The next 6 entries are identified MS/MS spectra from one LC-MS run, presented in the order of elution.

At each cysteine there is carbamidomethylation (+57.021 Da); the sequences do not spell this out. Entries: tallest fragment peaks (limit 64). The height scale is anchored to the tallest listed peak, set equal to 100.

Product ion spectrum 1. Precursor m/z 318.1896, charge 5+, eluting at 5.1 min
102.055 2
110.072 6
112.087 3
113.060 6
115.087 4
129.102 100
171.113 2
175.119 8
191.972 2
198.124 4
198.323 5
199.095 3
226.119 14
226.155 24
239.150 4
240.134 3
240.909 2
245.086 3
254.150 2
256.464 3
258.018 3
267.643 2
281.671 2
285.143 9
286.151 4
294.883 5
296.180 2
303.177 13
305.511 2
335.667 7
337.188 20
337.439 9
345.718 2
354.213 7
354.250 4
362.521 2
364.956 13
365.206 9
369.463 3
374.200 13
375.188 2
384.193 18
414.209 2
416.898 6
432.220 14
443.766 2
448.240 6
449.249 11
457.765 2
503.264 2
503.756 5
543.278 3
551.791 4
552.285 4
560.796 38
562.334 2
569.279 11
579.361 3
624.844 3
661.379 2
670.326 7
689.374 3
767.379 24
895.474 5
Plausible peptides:
#1 IKPKPQKPTHEQR [0.99]
Peak annotations: 175.119 y(1), 303.177 y(2), 432.220 y(3), 569.279 y(4), 285.143 y(4)^2+, 670.326 y(5), 335.667 y(5)^2+, 767.379 y(6), 384.193 y(6)^2+, 256.464 y(6)^3+, 895.474 y(7), 448.240 y(7)^2+, 560.796 y(9)^2+, 374.200 y(9)^3+, 624.844 y(10)^2+, 416.898 y(10)^3+, 449.249 y(11)^3+, 286.151 y(2)-NH3, 414.209 y(3)-H2O, 375.188 y(6)-H2O^2+, 503.264 y(8)-H2O^2+, 503.756 y(8)-NH3^2+, 551.791 y(9)-H2O^2+, 552.285 y(9)-NH3^2+, 198.124 internal PQ-CO, 226.119 internal PQ, 226.155 internal KP, 354.213 internal KPQ, 354.250 internal KPK, 579.361 internal PKPQK, 689.374 internal PQKPTH, 102.055 imm E, 110.072 imm H, 112.087 imm R-NH3

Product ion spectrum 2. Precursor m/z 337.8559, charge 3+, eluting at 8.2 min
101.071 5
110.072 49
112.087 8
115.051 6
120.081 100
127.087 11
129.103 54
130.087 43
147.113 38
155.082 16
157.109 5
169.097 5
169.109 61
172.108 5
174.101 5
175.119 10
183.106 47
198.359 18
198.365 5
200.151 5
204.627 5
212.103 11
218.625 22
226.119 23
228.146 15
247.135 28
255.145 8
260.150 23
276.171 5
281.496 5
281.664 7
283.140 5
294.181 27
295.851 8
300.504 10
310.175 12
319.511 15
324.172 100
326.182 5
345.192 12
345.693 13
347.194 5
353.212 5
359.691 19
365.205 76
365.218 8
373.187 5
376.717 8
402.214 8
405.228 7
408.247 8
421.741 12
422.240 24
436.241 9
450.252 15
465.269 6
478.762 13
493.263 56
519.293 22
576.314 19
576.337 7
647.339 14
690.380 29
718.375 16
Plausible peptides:
#1 RAHAGPGAFK [0.99]
Peak annotations: 147.113 y(1), 294.181 y(2), 365.218 y(3), 422.240 y(4), 519.293 y(5), 260.150 y(5)^2+, 576.314 y(6), 228.146 b(2), 365.205 b(3), 183.106 b(3)^2+, 436.241 b(4), 218.625 b(4)^2+, 493.263 b(5), 247.135 b(5)^2+, 647.339 b(7), 324.172 b(7)^2+, 718.375 b(8), 359.691 b(8)^2+, 129.103 y(1)-H2O, 130.087 y(1)-NH3, 276.171 y(2)-H2O, 347.194 b(3)-H2O, 174.101 b(3)-H2O^2+, 200.151 a(2), 408.247 a(4), 465.269 a(5), 690.380 a(8), 127.087 internal GP-CO, 155.082 internal GP, 212.103 internal GPG, 226.119 internal AGP, 283.140 internal AGPG, 373.187 internal PGAF, 110.072 imm H, 112.087 imm R-NH3, 120.081 imm F

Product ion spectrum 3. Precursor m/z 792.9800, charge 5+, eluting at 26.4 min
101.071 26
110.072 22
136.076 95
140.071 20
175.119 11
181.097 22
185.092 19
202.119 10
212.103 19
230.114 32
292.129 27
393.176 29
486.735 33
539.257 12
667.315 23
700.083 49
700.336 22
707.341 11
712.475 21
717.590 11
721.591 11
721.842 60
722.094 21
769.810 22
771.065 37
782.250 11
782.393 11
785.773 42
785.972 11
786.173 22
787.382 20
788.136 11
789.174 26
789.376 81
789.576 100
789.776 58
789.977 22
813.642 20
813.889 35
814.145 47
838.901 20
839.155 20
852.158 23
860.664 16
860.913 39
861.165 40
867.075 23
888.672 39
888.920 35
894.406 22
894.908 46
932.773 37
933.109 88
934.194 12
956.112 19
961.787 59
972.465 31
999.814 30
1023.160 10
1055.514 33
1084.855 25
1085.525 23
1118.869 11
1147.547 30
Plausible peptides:
#1 QTYQSTSPALSPTHQNSHYRPSPPHTSPAHQGGSYR via the M+1 peak [0.85]
Peak annotations: 175.119 y(1), 539.257 y(5), 667.315 y(6), 972.465 y(9), 486.735 y(9)^2+, 932.773 y(25)^3+, 961.787 y(26)^3+, 1023.160 y(28)^3+, 1055.514 y(29)^3+, 230.114 b(2), 393.176 b(3), 212.103 b(2)-H2O, 101.071 a(1), 202.119 a(2), 789.174 precursor-H2O^5+, 789.376 precursor-NH3^5+, 110.072 imm H, 136.076 imm Y, 789.576 precursor-NH3^5+ 13C, 789.776 precursor-NH3^5+ 13C2, 789.977 precursor-NH3^5+ 13C3, 933.109 y(25)^3+ 13C

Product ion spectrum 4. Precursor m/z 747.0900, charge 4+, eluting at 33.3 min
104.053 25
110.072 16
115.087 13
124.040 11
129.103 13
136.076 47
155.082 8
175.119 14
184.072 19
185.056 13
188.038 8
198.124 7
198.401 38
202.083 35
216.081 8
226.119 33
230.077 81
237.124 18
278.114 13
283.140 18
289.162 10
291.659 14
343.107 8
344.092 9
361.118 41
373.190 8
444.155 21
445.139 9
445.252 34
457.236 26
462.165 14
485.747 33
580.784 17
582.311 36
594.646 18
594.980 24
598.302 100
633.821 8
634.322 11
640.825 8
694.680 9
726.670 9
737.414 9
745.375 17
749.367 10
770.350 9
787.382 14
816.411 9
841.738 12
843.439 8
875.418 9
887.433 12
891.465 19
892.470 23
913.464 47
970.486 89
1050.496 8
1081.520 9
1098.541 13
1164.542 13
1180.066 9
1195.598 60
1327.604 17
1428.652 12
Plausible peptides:
#1 NDM(ox)TYNYANRQSTGSAPQGPAYHGVNR [0.90]
Peak annotations: 175.119 y(1), 289.162 y(2), 445.252 y(4), 582.311 y(5), 291.659 y(5)^2+, 745.375 y(6), 373.190 y(6)^2+, 816.411 y(7), 913.464 y(8), 457.236 y(8)^2+, 970.486 y(9), 485.747 y(9)^2+, 1098.541 y(10), 1195.598 y(11), 598.302 y(11)^2+, 633.821 y(12)^2+, 230.077 b(2), 1081.520 y(10)-NH3, 1164.542 y(22)-NH3^2+, 202.083 a(2), 155.082 internal GP, 198.124 internal PQ-CO, 226.119 internal PQ, 278.114 internal YN, 283.140 internal PQG, 104.053 imm M, 110.072 imm H, 136.076 imm Y, 634.322 y(12)^2+ 13C

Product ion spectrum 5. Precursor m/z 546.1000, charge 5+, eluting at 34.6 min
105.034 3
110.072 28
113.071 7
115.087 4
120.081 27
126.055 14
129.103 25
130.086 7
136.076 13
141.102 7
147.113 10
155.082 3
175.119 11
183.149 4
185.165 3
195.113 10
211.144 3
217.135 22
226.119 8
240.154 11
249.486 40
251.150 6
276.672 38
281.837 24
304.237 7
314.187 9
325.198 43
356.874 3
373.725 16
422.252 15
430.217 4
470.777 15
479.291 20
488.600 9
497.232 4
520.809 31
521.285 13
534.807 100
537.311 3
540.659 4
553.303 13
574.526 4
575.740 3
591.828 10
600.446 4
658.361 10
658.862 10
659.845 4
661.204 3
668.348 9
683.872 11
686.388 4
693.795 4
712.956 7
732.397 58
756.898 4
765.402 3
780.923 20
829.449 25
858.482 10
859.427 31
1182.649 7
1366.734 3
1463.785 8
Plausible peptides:
#1 RRAPAPPPPQPPPPSPLIPNRTEDK via the M+1 peak [0.90]
Peak annotations: 147.113 y(1), 859.427 y(7), 430.217 y(7)^2+, 1182.649 y(10), 591.828 y(10)^2+, 1366.734 y(12), 683.872 y(12)^2+, 1463.785 y(13), 732.397 y(13)^2+, 488.600 y(13)^3+, 780.923 y(14)^2+, 829.449 y(15)^2+, 553.303 y(15)^3+, 276.672 b(5)^2+, 325.198 b(6)^2+, 217.135 b(6)^3+, 373.725 b(7)^2+, 249.486 b(7)^3+, 422.252 b(8)^2+, 281.837 b(8)^3+, 470.777 b(9)^2+, 314.187 b(9)^3+, 534.807 b(10)^2+, 356.874 b(10)^3+, 129.103 y(1)-H2O, 130.086 y(1)-NH3, 183.149 internal PL-CO, 195.113 internal PP, 211.144 internal PL, 226.119 internal PQ

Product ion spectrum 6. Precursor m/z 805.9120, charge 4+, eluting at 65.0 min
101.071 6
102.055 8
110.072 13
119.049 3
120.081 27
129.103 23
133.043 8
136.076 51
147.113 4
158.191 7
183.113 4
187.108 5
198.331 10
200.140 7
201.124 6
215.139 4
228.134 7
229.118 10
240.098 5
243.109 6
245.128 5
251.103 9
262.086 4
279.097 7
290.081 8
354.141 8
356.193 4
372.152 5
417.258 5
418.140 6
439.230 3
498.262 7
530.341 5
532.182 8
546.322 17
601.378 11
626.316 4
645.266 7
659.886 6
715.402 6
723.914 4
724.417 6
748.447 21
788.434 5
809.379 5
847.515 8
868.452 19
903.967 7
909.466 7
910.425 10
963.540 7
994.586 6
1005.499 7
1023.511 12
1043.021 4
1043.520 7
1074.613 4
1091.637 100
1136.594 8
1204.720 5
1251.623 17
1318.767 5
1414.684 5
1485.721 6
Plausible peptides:
#1 GGLDDTLHTIIDYACEQNIPFVFALNRK [0.99]
Peak annotations: 147.113 y(1), 417.258 y(3), 530.341 y(4), 601.378 y(5), 748.447 y(6), 847.515 y(7), 994.586 y(8), 1091.637 y(9), 546.322 y(9)^2+, 1204.720 y(10), 1318.767 y(11), 659.886 y(11)^2+, 723.914 y(12)^2+, 788.434 y(13)^2+, 868.452 y(14)^2+, 903.967 y(15)^2+, 1043.021 y(17)^2+, 228.134 b(3), 809.379 b(8), 910.425 b(9), 1023.511 b(10), 1136.594 b(11), 1251.623 b(12), 626.316 b(12)^2+, 1414.684 b(13), 1485.721 b(14), 129.103 y(1)-H2O, 1074.613 y(9)-NH3, 715.402 y(12)-NH3^2+, 1005.499 b(10)-H2O, 200.140 a(3), 201.124 internal LD-CO, 215.139 internal TL, 229.118 internal LD, 243.109 internal QN, 245.128 internal PF, 251.103 internal DY-CO, 262.086 internal CE-CO, 279.097 internal DY, 290.081 internal CE, 354.141 internal EQN-H2O, 356.193 internal QNI, 372.152 internal EQN, 418.140 internal CEQ, 532.182 internal CEQN, 101.071 imm Q, 102.055 imm E, 110.072 imm H, 120.081 imm F, 133.043 imm C(cam), 136.076 imm Y, 1043.520 y(17)^2+ 13C

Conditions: The biological material was derived from Homo sapiens. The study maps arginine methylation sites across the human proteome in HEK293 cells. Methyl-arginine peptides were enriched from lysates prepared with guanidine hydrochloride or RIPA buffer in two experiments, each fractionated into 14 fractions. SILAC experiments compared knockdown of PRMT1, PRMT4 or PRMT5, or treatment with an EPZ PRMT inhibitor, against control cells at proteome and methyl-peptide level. Sample details: strain: HEK293; material: cells; fraction: 05. The digesting enzyme was trypsin. Which fragmentation method? HCD.